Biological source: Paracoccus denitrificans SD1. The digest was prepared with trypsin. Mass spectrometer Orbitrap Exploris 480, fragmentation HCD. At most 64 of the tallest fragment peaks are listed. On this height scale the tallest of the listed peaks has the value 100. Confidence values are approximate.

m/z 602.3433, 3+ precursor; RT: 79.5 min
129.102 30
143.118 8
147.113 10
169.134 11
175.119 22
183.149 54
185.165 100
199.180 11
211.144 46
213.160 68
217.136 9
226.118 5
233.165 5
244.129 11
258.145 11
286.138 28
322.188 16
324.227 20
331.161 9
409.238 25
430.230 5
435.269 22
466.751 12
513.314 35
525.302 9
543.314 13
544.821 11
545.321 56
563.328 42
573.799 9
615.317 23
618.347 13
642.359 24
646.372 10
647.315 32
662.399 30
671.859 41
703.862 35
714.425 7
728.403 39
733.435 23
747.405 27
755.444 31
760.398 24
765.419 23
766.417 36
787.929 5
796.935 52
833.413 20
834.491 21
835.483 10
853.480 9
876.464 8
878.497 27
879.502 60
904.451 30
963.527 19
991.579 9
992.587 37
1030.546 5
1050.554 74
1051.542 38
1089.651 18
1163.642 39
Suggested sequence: VLVSDKLSETAVQIFR (prob. 99%)
Elemental formula: C81H137N21O25 | Theoretical neutral mass: 1804.0094 Da | Matched intensity: 40% | Cleavages seen: 14 of 15 | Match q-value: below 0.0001 | Organism: Paracoccus denitrificans | Neutral mass: 1804.008 Da
Interpreted peaks:
* 175.119 = y1
* 322.188 = y2
* 435.269 = y3
* 563.328 = y4
* 662.399 = y5
* 733.435 = y6
* 834.491 = y7
* 963.527 = y8
* 1050.554 = y9
* 1163.642 = y10
* 646.372 = y11++
* 747.405 = y13++
* 796.935 = y14++
* 853.480 = y15++
* 213.160 = b2
* 545.321 = y4-H2O
* 787.929 = y14-H2O++
* 185.165 = a2
* 331.161 = internal SDK
* 430.230 = internal VSDK